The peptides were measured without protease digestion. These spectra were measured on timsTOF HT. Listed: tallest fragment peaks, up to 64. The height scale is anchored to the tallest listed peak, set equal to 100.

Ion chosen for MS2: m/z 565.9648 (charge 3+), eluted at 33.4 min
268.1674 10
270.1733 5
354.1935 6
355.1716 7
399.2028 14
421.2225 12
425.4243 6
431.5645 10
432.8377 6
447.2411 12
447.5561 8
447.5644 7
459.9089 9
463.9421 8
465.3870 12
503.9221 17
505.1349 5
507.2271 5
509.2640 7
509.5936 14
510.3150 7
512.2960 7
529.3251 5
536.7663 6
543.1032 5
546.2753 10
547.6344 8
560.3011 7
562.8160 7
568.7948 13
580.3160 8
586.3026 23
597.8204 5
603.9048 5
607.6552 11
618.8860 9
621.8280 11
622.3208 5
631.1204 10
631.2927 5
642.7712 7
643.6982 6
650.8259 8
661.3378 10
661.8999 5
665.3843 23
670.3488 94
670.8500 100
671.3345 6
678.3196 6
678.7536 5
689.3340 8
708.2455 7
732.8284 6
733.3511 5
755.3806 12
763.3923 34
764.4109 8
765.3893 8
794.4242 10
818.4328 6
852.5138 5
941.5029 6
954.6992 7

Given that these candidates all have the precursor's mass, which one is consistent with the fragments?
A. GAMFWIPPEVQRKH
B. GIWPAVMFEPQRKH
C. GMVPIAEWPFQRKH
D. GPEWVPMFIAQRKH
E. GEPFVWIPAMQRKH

B, i.e. GIWPAVMFEPQRKH.

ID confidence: confident
Annotated peaks: 268.1674 (int(PAV)), 399.2028 (int(PAVM)), 507.2271 (int(VMFE)), 509.2640 (y12^3), 510.3150 (int(PQRK)), 536.7663 (y8^2), 546.2753 (int(PAVMF)), 586.3026 (y9^2), 621.8280 (y10^2), 661.3378 (y11-H2O^2), 665.3843 (y5), 670.3488 (y11^2), 670.8500 (y11^2 13C), 755.3806 (b7), 763.3923 (y12^2), 794.4242 (y6), 941.5029 (y7)